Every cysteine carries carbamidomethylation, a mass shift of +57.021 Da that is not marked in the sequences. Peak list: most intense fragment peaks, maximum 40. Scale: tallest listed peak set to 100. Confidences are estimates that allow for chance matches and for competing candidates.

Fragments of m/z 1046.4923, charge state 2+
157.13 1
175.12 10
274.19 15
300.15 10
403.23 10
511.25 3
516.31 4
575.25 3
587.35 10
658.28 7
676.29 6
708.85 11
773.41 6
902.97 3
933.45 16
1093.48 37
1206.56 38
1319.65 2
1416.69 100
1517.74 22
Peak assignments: 157.13 [a2] | 175.12 [y1] | 274.19 [y2] | 300.15 [b3] | 403.23 [y3] | 511.25 [b6-CH4SO] | 516.31 [y4] | 575.25 [b6] | 587.35 [y5] | 658.28 [b7-H2O] | 676.29 [b7] | 708.85 [y12^2] | 773.41 [y7] | 933.45 [y8] | 1093.48 [y9] | 1206.56 [y10] | 1319.65 [y11] | 1416.69 [y12] | 1517.74 [y13]
Sequences that fit:
1) ALDAGM(+15.99)TPILCCGEALEVR, good
PTMs: oxidation on M6
Chemical formula: C86H146N24O30S3
Share of listed intensity explained: 99%
Bonds covered: 13 of 18
Measured neutral mass: 2090.970 Da
Order not shown by the fragments: A1-D3, A4-M6, G13-E14

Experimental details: Ancient human dental calculus from Bronze and Iron Age burials was analysed by shotgun proteomics to detect dietary (dairy) proteins and their animal sources over time. Samples span the Early Bronze Age to the Late Iron Age, and some individuals were extracted twice with different protocols. Dental calculus demineralised in 0.5 M EDTA, reduced, alkylated, trypsin digested via FASP (Z samples) or SP3 (DA samples), C18 StageTip clean-up; nanoLC C18 HSS T3, data-dependent HCD top-12 on Q Exactive or Q Exactive HF. The sample: organism: Homo sapiens; material: dental calculus (ancient). The peptides come from proteins digested with trypsin. The instrument was Q Exactive HF.